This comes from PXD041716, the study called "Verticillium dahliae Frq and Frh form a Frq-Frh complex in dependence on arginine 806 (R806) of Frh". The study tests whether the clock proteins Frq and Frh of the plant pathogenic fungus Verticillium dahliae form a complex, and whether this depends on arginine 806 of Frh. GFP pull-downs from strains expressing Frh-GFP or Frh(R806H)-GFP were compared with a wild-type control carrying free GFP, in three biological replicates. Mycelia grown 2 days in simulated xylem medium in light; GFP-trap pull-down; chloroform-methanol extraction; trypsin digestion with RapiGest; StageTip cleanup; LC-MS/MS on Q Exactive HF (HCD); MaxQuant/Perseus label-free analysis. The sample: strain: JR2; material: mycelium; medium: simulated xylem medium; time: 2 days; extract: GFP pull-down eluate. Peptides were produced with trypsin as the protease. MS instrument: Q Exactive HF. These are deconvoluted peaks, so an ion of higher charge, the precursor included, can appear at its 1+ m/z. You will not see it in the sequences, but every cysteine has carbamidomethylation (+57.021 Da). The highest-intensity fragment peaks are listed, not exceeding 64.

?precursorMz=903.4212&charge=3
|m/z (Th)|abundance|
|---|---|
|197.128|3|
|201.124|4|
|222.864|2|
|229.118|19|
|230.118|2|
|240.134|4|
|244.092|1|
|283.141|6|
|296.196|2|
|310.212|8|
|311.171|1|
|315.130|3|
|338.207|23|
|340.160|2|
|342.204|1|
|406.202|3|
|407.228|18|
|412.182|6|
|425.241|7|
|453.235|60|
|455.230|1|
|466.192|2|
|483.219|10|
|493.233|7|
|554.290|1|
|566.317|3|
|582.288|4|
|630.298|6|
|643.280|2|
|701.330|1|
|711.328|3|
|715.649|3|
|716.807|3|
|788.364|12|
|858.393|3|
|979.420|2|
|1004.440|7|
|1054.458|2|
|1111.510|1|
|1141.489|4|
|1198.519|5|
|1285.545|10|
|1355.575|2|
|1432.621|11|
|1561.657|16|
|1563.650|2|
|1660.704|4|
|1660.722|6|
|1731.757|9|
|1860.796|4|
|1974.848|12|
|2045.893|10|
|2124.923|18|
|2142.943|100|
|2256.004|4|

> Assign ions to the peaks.
406.202  y4
493.233  y5 +S
630.298  y6 +H
701.330  y7 +A
788.364  y8 +S
1004.440  y10 +TD
1141.489  y11 +H
1198.519  y12 +G
1285.545  y13 +S
643.280  y13^2+
1432.621  y14 +F
716.807  y14^2+
1561.657  y15 +E
1660.722  y16 +V
1731.757  y17 +A
1860.796  y18 +E
1974.848  y19 +N
2045.893  y20 +A
2142.943  y21 +P
2256.004  y22 +L
338.207  b3 +[Gln->pyro-Glu]-QLL
453.235  b4 +D
566.317  b5 +L
979.420  y19-NH3^2+
2124.923  y21-H2O
197.128  a2
310.212  a3
425.241  a4
201.124  internal-LD-CO
229.118  internal-LD
244.092  internal-NE
283.141  internal-PAN
315.130  internal-ANE
342.204  internal-LLD
412.182  internal-PANE
483.219  internal-PANEA
582.288  internal-PANEAV

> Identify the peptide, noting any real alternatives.
[Gln->pyro-Glu]-QLLDLPANEAVEFSGHTDSAHSGSSR - 0.99

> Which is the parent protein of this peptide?
Eukaryotic translation initiation factor 4E-1 (BJF96_g1116, A0A2J8D216), residues 223 to 248.

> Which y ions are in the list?
y4, y5, y6, y7, y8, y10, y11, y12, y13, y14, y15, y16, y17, y18, y19, y20, y21 and y22.